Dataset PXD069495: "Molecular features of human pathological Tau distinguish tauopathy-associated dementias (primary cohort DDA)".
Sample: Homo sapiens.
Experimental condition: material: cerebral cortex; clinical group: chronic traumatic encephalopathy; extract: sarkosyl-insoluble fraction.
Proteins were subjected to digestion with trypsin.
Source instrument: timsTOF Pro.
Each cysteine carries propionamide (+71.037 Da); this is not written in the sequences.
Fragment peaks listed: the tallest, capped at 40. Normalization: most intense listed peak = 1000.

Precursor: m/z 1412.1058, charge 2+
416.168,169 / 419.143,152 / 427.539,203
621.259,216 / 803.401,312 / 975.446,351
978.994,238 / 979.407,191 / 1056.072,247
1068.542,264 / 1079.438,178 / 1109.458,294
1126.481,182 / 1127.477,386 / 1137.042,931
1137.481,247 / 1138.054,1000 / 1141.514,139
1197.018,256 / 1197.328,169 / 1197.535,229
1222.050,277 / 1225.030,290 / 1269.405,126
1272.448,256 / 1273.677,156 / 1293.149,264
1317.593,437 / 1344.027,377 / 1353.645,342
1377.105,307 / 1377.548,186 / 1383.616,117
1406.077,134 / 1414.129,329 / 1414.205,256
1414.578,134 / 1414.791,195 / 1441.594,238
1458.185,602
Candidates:
  SEQSSMSIEFGQESPEQSLAM(+15.99)DFSR: low
Observed mass: 2822.197 Da
Identified fragments:
416.168,169 "?" / 419.143,152 "?" / 427.539,203 "?"
621.259,216 "?" / 803.401,312 "?" / 975.446,351 "?"
978.994,238 "?" / 979.407,191 "b9" / 1056.072,247 "?"
1068.542,264 "?" / 1079.438,178 "?" / 1109.458,294 "b10-NH3"
1126.481,182 "b10" / 1127.477,386 "?" / 1137.042,931 "?"
1137.481,247 "?" / 1138.054,1000 "?" / 1141.514,139 "?"
1197.018,256 "?" / 1197.328,169 "?" / 1197.535,229 "?"
1222.050,277 "?" / 1225.030,290 "?" / 1269.405,126 "?"
1272.448,256 "?" / 1273.677,156 "?" / 1293.149,264 "?"
1317.593,437 "?" / 1344.027,377 "?" / 1353.645,342 "?"
1377.105,307 "?" / 1377.548,186 "?" / 1383.616,117 "y12"
1406.077,134 "?" / 1414.129,329 "?" / 1414.205,256 "?"
1414.578,134 "?" / 1414.791,195 "?" / 1441.594,238 "?"
1458.185,602 "?"